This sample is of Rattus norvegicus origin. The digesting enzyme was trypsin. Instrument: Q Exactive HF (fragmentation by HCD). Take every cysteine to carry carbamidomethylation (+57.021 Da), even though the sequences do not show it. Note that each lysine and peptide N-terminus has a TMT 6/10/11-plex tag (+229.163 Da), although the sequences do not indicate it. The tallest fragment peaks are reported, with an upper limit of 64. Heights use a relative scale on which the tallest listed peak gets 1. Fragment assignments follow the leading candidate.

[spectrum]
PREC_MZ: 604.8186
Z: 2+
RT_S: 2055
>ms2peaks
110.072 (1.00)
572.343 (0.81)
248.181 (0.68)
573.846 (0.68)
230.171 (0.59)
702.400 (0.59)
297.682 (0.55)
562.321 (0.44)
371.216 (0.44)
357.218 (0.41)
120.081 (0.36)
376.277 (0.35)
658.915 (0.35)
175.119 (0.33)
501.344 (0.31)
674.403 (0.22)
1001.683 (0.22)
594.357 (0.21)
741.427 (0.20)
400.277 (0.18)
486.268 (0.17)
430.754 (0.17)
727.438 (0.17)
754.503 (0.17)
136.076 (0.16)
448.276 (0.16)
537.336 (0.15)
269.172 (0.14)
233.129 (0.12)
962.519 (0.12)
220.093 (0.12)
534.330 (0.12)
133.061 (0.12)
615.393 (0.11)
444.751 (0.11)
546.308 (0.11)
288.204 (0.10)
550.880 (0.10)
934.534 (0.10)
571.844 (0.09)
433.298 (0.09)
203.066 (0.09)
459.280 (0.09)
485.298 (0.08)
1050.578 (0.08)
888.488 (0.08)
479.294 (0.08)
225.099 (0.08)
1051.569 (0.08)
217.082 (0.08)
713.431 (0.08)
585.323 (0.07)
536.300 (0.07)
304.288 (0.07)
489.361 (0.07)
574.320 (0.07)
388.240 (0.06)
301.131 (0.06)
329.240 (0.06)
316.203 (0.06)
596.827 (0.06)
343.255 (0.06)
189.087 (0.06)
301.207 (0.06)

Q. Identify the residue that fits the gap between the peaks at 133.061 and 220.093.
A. The separation is 87.032, consistent with serine (S) at residue mass 87.032.

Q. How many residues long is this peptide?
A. Residues: 9.

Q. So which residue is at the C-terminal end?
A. Asparagine [N].

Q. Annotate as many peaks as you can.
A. Imm-H (110.072), Imm-F (120.081), y(1) (133.061), y(2)-17 (203.066), y(2) (220.093), whole tag (230.171), b(4)(2+) (297.682), b(1) (301.207), b(5)(2+) (371.216), b(2) (400.277), b(6)(2+) (444.751), b(7)-18(2+) (486.268), b(3) (537.336), b(4) (594.357), a(5) (713.431), b(5) (741.427), b(6) (888.488)

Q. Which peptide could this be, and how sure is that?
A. AVHGFFTSN
Probability correct: 99%

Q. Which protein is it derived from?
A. 26S proteasome non-ATPase regulatory subunit 3 (Psmd3, A6HIT6), residues 112 to 120.

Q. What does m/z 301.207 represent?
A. It is b(1) at m/z 301.207: the first residue (A), charge 1+.

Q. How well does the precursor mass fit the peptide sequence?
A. Taking 604.8167 as the calculated m/z, the error equals +3.1 ppm.